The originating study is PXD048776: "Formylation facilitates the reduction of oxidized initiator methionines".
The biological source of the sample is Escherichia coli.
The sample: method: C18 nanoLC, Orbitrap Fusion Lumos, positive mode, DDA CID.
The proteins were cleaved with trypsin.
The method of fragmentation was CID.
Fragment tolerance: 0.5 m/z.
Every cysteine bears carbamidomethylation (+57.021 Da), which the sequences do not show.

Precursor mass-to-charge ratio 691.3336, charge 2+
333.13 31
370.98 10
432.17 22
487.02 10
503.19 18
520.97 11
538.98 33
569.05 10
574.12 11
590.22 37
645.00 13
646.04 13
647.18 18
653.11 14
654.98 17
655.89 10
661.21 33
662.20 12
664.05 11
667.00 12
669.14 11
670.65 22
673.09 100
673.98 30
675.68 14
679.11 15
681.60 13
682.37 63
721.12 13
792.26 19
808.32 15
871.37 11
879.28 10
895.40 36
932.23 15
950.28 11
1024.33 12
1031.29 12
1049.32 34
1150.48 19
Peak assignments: 333.13 [y3 +TGR], 432.17 [y4 +V], 503.19 [y5 +A], 590.22 [y6 +S], 661.21 [y7 +A], 808.32 [y8 +F], 895.40 [y9 +S], 1024.33 [y10 +E], 487.02 [b4], 574.12 [b5 +S], 721.12 [b6 +F], 792.26 [b7 +A], 879.28 [b8 +S], 950.28 [b9 +A], 1049.32 [b10 +V], 1150.48 [b11 +T], 932.23 [b9-H2O], 1031.29 [b10-H2O], 682.37 [parent-H2O 2+], 662.20 [y7 iso1]
Best match: DELESFASAVTGR, probability 99%
Modifications: none
Theoretical neutral mass: 1380.6521 Da
Error: +0.4 ppm
Explained intensity: 53%
Protein: Altronate oxidoreductase (uxaB, P0A6L8)
Location: 334-346
Species: Escherichia coli
Neutral mass: 1380.653 Da
Order taken from the database: D1-L3, G12-R13